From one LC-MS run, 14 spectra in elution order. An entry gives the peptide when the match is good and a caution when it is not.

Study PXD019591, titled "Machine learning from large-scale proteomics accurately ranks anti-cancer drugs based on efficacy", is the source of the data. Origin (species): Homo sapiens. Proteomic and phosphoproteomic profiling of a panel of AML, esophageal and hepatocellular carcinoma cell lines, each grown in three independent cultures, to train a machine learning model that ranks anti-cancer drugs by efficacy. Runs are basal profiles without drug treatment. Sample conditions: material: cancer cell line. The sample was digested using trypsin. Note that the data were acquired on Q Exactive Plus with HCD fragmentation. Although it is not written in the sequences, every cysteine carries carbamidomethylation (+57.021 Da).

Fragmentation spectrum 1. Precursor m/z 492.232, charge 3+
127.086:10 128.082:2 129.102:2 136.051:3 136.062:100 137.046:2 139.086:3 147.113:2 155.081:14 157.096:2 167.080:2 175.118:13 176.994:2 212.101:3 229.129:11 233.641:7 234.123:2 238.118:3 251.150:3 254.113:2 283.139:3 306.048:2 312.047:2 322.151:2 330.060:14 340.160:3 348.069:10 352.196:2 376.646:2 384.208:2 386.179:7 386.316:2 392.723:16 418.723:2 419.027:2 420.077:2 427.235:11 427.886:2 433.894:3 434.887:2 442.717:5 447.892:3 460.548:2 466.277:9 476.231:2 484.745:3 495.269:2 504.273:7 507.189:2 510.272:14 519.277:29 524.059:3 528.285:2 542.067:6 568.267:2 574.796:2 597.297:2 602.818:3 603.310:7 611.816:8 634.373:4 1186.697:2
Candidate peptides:
* GPGQPSS(+79.97)PQRLDR, almost certain
Ions assigned:
127.086  a2+
155.081  b2+
175.118  y1+
212.101  b3+
283.139  internal PGQ
322.151  b4-H2O+
340.160  b4+
384.208  y6-NH3++
392.723  y6++
427.235  y7-H3PO4++
476.231  y7++
519.277  y9-H3PO4++
568.267  y9++
611.816  y11-H3PO4++

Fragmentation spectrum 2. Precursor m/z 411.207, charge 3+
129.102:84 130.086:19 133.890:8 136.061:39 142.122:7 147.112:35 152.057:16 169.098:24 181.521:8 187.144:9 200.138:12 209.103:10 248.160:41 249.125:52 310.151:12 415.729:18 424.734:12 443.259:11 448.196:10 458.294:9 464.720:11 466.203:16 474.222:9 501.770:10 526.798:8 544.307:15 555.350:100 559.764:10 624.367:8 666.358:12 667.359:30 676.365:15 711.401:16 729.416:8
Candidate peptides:
* ITAHSS(+79.97)PPLTK, highly likely
* ITAHS(+79.97)SPPLTK, less likely
Ions assigned, taking the likeliest candidate:
129.102  y1-H2O+
130.086  y1-NH3+
147.112  y1+
187.144  a2+
248.160  y2+
310.151  internal TAH
424.734  y8-H3PO4++
458.294  y4+
464.720  y8-H2O++
555.350  y5+
559.764  y10++
624.367  y6-H3PO4+
711.401  y7-H3PO4+

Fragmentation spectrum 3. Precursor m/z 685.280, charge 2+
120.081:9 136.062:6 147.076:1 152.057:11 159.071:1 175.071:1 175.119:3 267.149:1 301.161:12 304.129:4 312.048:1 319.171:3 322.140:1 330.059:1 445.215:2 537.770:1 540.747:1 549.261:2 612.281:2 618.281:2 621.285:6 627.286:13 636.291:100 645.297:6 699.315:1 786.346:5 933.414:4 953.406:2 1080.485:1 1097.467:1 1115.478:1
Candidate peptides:
* SSFFSDRGS(+79.97)GSR, highly likely
Ions assigned:
120.081  imm(F)
147.076  a2+
175.071  b2+
175.119  y1+
301.161  y3-H2O+
304.129  b3-H2O+
319.171  y3+
322.140  b3+
445.215  y5-H3PO4+
549.261  y10-H3PO4++
636.291  parent-H3PO4++
953.406  b9-H3PO4+
1097.467  b11-H3PO4+

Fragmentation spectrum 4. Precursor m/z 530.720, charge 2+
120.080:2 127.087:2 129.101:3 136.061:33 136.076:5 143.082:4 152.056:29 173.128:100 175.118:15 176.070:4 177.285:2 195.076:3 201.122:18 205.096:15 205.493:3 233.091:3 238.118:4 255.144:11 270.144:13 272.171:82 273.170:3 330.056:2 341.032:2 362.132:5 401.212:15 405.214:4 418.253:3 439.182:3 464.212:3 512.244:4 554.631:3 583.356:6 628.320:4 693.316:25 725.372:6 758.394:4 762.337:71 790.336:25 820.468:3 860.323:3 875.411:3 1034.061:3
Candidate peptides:
* SLS(+79.97)YEEPR, almost certain
Ions assigned:
136.076  imm(Y)
173.128  a2+
175.118  y1+
201.122  b2+
255.144  y2-NH3+
270.144  b3-H3PO4+
272.171  y2+
401.212  y3+
512.244  y4-H2O+
693.316  y5+
762.337  y6-H3PO4+

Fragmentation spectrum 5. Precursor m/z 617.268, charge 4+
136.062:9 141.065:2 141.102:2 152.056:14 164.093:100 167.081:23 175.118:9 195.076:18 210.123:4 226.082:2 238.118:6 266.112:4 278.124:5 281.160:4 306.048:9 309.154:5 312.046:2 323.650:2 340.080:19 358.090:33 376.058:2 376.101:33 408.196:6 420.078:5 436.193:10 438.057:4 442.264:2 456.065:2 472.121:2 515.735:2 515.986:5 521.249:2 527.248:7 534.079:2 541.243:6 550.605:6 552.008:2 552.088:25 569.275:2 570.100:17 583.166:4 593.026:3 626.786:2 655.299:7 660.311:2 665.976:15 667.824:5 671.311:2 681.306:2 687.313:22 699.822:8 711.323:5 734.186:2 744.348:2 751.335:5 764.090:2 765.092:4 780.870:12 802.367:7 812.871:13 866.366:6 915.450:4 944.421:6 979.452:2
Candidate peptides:
* AS(+79.97)PAPGSGHPEGPGAHLDM(+15.99)NSLDR, more likely than not
* ASPAPGS(+79.97)GHPEGPGAHLDM(+15.99)NSLDR, less likely
Ions assigned, taking the likeliest candidate:
141.065  b2-H3PO4+
175.118  y1+
238.118  b3-H3PO4+
309.154  b4-H3PO4+
626.786  b15-H3PO4++
667.824  y13-CH4SO++
671.311  y12++
687.313  y20+++
699.822  y13++
744.348  b9-H3PO4+
751.335  y6+
780.870  y15-CH4SO++
802.367  y7-CH4SO+
812.871  y15++
866.366  y7+
915.450  y8-CH4SO+
944.421  y18-H2O++
979.452  y8+

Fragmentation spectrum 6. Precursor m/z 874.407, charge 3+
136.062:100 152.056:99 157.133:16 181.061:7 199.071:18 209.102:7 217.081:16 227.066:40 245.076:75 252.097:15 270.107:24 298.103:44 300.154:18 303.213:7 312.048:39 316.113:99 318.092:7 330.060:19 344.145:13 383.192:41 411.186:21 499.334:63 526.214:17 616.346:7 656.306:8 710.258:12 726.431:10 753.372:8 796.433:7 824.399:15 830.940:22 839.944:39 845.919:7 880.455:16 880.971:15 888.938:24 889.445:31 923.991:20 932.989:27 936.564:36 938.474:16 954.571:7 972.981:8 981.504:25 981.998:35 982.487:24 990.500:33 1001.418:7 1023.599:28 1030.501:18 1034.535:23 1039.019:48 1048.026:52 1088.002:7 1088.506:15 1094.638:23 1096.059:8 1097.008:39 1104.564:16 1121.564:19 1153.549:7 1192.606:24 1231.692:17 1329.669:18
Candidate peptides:
* EDALDDSVSSSSVHASPLASS(+79.97)PVRK, highly likely
* EDALDDSVSSSSVHASPLAS(+79.97)SPVRK, less likely
Ions assigned, taking the likeliest candidate:
209.102  internal HA
217.081  a2+
227.066  b2-H2O+
245.076  b2+
298.103  b3-H2O+
300.154  internal DAL
303.213  y2+
316.113  b3+
318.092  internal DDS
344.145  internal LDD
411.186  b4-H2O+
499.334  y4+
526.214  b5-H2O+
616.346  y12-H3PO4++
726.431  y7-H3PO4+
753.372  y6+
796.433  y16-H3PO4++
824.399  y7+
839.944  y17-H3PO4++
888.938  y17++
889.445  y17++ M+1
932.989  y19-H3PO4++
936.564  y9-H3PO4+
938.474  y18++
972.981  y19-H2O++
981.998  y19++
990.500  y20-H3PO4++
1001.418  b10-H2O+
1023.599  y10-H3PO4+
1030.501  y20-H2O++
1034.535  y9+
1048.026  y21-H3PO4++
1088.002  y21-H2O++
1088.506  y21-NH3++
1094.638  y11-H3PO4+
1097.008  y21++
1121.564  y10+
1153.549  y22++
1192.606  y11+
1231.692  y12-H3PO4+
1329.669  y12+

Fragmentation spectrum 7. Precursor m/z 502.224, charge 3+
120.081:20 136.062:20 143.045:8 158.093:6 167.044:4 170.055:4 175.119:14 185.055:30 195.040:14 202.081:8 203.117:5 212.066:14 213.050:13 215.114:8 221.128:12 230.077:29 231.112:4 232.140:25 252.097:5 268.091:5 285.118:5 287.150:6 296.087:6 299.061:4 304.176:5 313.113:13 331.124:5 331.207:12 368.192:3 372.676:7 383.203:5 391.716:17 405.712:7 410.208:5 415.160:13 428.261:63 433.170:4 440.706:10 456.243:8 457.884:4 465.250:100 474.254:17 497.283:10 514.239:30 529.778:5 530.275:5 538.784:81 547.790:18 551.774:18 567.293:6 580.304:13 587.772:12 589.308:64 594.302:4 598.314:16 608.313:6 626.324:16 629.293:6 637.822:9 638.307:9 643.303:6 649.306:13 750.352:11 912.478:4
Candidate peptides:
* DNTFFRES(+79.97)PVGR, almost certain
Ions assigned:
120.081  imm(F)
158.093  y1-NH3+
175.119  y1+
202.081  a2+
212.066  b2-H2O+
213.050  b2-NH3+
215.114  y2-NH3+
230.077  b2+
232.140  y2+
304.176  internal FR
313.113  b3-H2O+
331.124  b3+
331.207  y3+
391.716  y7-H3PO4++
428.261  y4+
440.706  y7++
465.250  y8-H3PO4++
497.283  y5-H3PO4+
514.239  y8++
538.784  y9-H3PO4++
587.772  y9++
589.308  y10-H3PO4++
626.324  y6-H3PO4+
629.293  y10-H2O++

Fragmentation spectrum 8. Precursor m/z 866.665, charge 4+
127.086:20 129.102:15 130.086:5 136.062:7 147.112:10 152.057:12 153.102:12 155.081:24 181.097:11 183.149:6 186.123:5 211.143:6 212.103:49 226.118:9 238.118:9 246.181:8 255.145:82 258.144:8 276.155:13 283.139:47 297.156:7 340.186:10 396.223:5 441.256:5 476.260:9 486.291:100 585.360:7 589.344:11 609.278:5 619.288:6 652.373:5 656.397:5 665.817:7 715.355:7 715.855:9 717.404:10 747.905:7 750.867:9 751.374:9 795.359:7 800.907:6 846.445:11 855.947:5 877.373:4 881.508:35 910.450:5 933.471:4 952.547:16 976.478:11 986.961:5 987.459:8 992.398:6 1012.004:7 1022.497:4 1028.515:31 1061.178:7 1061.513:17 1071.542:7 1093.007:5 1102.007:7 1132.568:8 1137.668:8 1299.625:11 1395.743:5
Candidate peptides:
* GPGAPGLAHLQESQAGS(+79.97)DTDVEEGKAPQAVPLEK, more likely than not
* GPGAPGLAHLQES(+79.97)QAGSDTDVEEGKAPQAVPLEK, less likely
Ions assigned, taking the likeliest candidate:
127.086  a2+
129.102  y1-H2O+
130.086  y1-NH3+
147.112  y1+
155.081  b2+
183.149  internal PL-CO
186.123  internal GK
211.143  internal PL
212.103  b3+
226.118  internal PQ
255.145  a4+
258.144  y2-H2O+
276.155  y2+
283.139  b4+
297.156  internal APQ
340.186  internal PLE
396.223  internal PQAV
441.256  y8++
476.260  internal PGLAH
486.291  y4+
585.360  y5+
589.344  internal PGLAHL
656.397  y6+
747.905  y14++
855.947  y16++
877.373  b18++
881.508  y8+
952.547  y9+
976.478  y19-H3PO4++
1012.004  y20-H3PO4++
1061.178  y30+++
1061.513  y30+++ M+1
1137.668  y11+
1395.743  y13+

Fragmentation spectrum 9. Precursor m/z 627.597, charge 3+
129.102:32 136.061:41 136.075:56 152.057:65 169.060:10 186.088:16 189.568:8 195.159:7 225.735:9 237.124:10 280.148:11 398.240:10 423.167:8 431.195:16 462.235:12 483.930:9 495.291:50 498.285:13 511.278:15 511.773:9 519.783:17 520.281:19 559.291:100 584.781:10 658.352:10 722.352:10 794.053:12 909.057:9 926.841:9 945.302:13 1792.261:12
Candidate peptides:
* GQESEY(+79.97)GNITYPPAM(+15.99)K, about even
* GQES(+79.97)EYGNITYPPAM(+15.99)K, less likely
* GQESEYGNIT(+79.97)YPPAM(+15.99)K, less likely
Ions assigned, taking the likeliest candidate:
129.102  y1-H2O+
136.075  imm(Y)
169.060  b2-NH3+
186.088  b2+
280.148  y5++
398.240  y4-CH4SO+
462.235  y4+
495.291  y5-CH4SO+
559.291  y5+
658.352  y6-CH4SO+
722.352  y6+
945.302  b8+

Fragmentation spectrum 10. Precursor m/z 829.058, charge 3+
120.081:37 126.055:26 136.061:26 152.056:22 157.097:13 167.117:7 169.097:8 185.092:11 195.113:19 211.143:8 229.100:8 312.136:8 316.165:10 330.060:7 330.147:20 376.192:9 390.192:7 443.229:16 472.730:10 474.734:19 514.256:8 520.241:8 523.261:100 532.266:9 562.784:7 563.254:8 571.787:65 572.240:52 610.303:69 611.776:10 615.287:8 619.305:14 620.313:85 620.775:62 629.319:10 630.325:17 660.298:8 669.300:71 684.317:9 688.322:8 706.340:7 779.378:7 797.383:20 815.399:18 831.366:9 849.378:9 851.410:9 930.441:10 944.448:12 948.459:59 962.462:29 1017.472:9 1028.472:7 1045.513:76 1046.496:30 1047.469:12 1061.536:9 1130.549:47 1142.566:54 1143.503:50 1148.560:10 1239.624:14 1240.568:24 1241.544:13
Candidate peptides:
* IPMTPTSSFVSPPPPTAS(+79.97)PHSNR, highly likely
* IPMTPTSSFVSPPPPT(+79.97)ASPHSNR, less likely
Ions assigned, taking the likeliest candidate:
120.081  imm(F)
157.097  internal SP-CO
167.117  internal PP-CO
185.092  internal SP
195.113  internal PP
211.143  b2+
229.100  internal PM
312.136  internal PMT-H2O
330.147  internal PMT
376.192  y3+
443.229  b4+
474.734  y9-H3PO4++
520.241  internal PTSSF
523.261  y10-H3PO4++
571.787  y11-H3PO4++
610.303  y5+
611.776  y11-H2O++
619.305  internal PTSSFV
620.313  y12-H3PO4++
620.775  y11++
660.298  y12-H2O++
669.300  y12++
797.383  b8-H2O+
815.399  b8+
851.410  y8-H3PO4+
944.448  b9-H2O+
948.459  y9-H3PO4+
962.462  b9+
1045.513  y10-H3PO4+
1061.536  b10+
1130.549  b11-H2O+
1142.566  y11-H3PO4+
1143.503  y10+
1148.560  b11+
1239.624  y12-H3PO4+

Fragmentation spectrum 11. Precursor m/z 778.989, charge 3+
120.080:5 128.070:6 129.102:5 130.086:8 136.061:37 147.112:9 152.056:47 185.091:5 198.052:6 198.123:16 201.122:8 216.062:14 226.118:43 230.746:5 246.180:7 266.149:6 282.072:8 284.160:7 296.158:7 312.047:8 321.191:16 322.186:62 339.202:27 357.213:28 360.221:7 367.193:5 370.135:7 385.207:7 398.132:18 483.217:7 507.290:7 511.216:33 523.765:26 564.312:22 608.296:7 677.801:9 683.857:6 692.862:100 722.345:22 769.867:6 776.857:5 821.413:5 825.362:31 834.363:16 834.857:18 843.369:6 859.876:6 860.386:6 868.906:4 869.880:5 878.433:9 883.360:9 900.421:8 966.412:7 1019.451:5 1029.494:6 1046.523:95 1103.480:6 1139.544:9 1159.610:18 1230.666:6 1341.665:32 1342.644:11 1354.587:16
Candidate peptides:
* LSTTPS(+79.97)PTSS(+79.97)LHEDGVEDFR, less likely
* LSTTPS(+79.97)PTS(+79.97)SLHEDGVEDFR, less likely
* LSTT(+79.97)PSPTSS(+79.97)LHEDGVEDFR, less likely
* LSTT(+79.97)PSPTS(+79.97)SLHEDGVEDFR, less likely
Ions assigned, taking the likeliest candidate:
120.080  imm(F)
201.122  b2+
284.160  b3-H2O+
322.186  y2+
385.207  b4-H2O+
722.345  y6+
966.412  y8+
1103.480  y9+

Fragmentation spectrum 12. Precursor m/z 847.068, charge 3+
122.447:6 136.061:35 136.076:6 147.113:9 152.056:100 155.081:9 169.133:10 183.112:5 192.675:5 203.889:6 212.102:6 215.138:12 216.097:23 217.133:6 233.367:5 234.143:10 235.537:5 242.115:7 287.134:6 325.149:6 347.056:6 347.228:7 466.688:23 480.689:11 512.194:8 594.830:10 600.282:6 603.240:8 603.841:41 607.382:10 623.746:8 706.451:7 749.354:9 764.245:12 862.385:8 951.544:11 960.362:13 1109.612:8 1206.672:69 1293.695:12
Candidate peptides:
* SM(+15.99)AHS(+79.97)PGPVSQASPGTSSAVLFLSK, more likely than not
* S(+79.97)M(+15.99)AHSPGPVSQASPGTSSAVLFLSK, less likely
Ions assigned, taking the likeliest candidate:
147.113  y1+
155.081  internal PG
216.097  internal SQ
234.143  y2+
242.115  b3-CH4SO+
287.134  internal SQA
347.228  y3+
480.689  b9++
512.194  b5-H3PO4+
594.830  y12-H2O++
603.841  y12++
607.382  y5+
623.746  b12++
706.451  y6+
764.245  b7+
862.385  b9-H3PO4+
951.544  y9+
960.362  b9+
1109.612  y11+
1206.672  y12+
1293.695  y13+

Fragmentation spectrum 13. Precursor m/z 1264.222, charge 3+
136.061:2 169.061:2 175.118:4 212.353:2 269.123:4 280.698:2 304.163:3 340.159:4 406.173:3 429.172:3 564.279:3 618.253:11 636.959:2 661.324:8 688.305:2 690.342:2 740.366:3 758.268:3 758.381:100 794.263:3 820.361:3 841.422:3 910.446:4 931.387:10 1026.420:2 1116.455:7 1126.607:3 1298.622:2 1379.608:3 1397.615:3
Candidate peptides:
* GQPGNAYDGAGQPSAAYLSM(+15.99)SQGAVANANST(+79.97)PPPYER, more likely than not
* GQPGNAYDGAGQPSAAYLSM(+15.99)SQGAVANANS(+79.97)TPPPYER, less likely
Ions assigned, taking the likeliest candidate:
169.061  b2-NH3+
175.118  y1+
269.123  internal PGN
304.163  y2+
340.159  b4+
406.173  internal GNAY
564.279  y4+
618.253  internal PGNAYD
661.324  y5+
688.305  b7+
740.366  y6-H2O+
758.381  y6+
841.422  y7-H3PO4+
931.387  b10+
1026.420  y8+
1116.455  b12+
1298.622  y12-H3PO4+

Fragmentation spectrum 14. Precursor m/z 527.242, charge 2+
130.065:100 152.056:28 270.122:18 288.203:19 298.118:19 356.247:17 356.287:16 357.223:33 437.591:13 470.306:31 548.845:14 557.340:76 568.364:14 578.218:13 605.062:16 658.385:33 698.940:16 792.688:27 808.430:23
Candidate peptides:
* (-17.03)-QWTSLS(+79.97)LR, highly likely
Ions assigned:
270.122  a2+
288.203  y2+
298.118  b2+
357.223  y3-H3PO4+
470.306  y4-H3PO4+
557.340  y5-H3PO4+
658.385  y6-H3PO4+